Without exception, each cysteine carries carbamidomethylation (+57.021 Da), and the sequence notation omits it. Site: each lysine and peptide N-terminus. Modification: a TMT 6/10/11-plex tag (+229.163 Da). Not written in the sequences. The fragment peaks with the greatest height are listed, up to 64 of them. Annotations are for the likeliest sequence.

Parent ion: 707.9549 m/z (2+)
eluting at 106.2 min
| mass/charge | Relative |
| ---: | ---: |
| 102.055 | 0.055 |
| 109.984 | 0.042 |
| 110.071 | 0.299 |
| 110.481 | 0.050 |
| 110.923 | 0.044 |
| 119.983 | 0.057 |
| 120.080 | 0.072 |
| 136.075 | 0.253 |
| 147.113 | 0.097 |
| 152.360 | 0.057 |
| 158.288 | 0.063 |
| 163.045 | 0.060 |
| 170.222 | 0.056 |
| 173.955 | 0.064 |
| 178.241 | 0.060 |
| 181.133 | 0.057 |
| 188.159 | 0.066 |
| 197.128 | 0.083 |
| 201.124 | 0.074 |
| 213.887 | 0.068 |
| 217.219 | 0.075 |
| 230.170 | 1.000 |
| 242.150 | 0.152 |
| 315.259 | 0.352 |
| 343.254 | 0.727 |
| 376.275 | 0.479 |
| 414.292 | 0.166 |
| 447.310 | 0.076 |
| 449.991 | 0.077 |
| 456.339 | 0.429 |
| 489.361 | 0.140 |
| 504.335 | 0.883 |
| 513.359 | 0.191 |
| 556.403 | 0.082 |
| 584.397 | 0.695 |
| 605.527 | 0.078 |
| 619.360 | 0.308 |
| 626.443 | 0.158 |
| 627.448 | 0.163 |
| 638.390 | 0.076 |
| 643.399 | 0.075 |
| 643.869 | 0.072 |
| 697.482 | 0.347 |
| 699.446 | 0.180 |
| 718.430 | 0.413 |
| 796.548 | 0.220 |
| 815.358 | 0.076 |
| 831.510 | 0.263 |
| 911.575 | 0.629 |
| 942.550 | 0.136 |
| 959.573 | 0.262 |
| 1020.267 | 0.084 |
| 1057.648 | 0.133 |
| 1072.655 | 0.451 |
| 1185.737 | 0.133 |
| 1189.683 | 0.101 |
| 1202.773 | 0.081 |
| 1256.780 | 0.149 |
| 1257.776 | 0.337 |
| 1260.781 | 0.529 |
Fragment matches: cleaved tag 230.170; IQ internal 242.150; a1+ 315.259; b1+ 343.254; y1+ 376.275; b2+ 456.339; y2+ 504.335; a3+ 556.403; b3+ 584.397; y3+ 619.360; b4+ 697.482; parent-NH3++ 699.446; y4+ 718.430; b5+ 796.548; y5+ 831.510; b6+ 911.575; y6-NH3+ 942.550; y6+ 959.573; y7+ 1072.655
Possible identities:
- IIQIVDQK (prob. 0.99)
Molecular formula: C59[13C]8H117N13[15N]2O17
Calculated mass: 1413.8961 Da
Protein: Acid ceramidase (ASAH1, A0ABI7WUS1)
Position in protein: 127-134
Taxon: Felis catus

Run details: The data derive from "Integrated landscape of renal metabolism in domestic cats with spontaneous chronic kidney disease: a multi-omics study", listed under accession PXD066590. Organism: Felis catus. Conditions of this sample: material: kidney medulla. Enzyme used for proteolysis: trypsin. MS/MS acquired on Orbitrap Fusion Lumos.